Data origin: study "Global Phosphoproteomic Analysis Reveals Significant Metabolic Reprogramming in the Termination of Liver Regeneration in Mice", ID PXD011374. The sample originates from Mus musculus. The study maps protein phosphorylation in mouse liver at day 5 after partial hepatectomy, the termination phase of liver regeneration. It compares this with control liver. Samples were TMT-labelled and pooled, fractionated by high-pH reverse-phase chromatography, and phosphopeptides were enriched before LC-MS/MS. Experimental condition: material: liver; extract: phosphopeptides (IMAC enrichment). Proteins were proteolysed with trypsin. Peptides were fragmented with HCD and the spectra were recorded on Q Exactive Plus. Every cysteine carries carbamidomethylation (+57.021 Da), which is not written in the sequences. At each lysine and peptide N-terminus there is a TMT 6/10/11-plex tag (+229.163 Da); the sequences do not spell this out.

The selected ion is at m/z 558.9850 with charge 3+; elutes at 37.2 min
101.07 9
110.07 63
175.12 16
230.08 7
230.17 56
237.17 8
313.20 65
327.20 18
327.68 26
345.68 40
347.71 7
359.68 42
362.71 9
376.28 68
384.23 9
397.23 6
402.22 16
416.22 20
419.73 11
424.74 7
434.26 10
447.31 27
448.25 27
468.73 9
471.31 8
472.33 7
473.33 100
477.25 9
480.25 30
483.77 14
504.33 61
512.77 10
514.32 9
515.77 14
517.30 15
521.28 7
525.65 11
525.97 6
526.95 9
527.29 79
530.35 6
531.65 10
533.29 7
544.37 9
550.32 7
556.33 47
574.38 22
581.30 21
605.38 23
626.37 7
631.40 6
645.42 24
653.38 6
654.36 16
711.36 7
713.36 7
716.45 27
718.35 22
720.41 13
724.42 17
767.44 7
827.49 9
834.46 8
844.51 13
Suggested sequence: FGM[Oxidation]HLQAATPK
Match confidence: confident
Calculated monoisotopic mass: 1673.9329 Da; Explained intensity: 46%; Backbone bonds with an ion: 9 of 10; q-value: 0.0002; Order not fixed by the main ion series: F1-G2
Identified fragments: {"y2": 473.33, "y1": 376.28, "imm(H)": 110.07, "tag ion": 230.17, "b4^2": 359.68, "b6^2": 480.25, "y5": 716.45, "y4": 645.42, "y3": 574.38, "b4": 718.35, "b3": 581.30, "b5^2": 416.22, "b4-CH4SO": 654.36, "b3-CH4SO": 517.30, "b7^2": 515.77, "y6": 844.51, "b2": 434.26, "internal LQAA": 384.23, "y6-NH3": 827.49, "imm(Q)": 101.07, "y2^2": 237.17, "b5-CH4SO": 767.44}